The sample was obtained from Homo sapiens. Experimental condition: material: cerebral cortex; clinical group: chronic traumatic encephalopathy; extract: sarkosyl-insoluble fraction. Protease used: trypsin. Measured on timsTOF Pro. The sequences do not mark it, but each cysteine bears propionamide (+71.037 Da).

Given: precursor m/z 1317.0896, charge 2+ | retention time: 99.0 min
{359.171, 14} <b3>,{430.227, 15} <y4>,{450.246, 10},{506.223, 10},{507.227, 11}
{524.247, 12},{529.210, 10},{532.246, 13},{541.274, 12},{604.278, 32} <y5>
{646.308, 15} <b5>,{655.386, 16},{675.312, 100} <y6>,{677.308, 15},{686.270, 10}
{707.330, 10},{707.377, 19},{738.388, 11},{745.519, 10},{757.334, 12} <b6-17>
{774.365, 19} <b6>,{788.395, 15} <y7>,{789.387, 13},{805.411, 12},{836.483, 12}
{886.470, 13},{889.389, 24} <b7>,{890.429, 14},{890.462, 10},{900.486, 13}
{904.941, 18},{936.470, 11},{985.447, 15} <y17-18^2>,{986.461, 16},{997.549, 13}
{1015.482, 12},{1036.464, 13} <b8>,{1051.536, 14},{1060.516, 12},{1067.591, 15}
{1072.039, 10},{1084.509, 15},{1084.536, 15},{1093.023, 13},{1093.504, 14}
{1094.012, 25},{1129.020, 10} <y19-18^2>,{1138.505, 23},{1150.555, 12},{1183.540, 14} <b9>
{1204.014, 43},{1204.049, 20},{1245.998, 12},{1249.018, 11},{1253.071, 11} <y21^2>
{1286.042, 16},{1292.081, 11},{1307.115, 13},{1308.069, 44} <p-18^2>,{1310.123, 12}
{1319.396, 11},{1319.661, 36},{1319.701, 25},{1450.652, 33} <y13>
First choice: QVMCLQDFFGDDDIFIACGPEK, probability 99%
Modifications: only the fixed ones
Molecular formula: C116H173N27O37S3
Precursor mass error: -0.1 ppm
Protein match: Serine/threonine-protein kinase DCLK1 (DCLK1, O15075)
Position in protein: 241-262
Taxon: Homo sapiens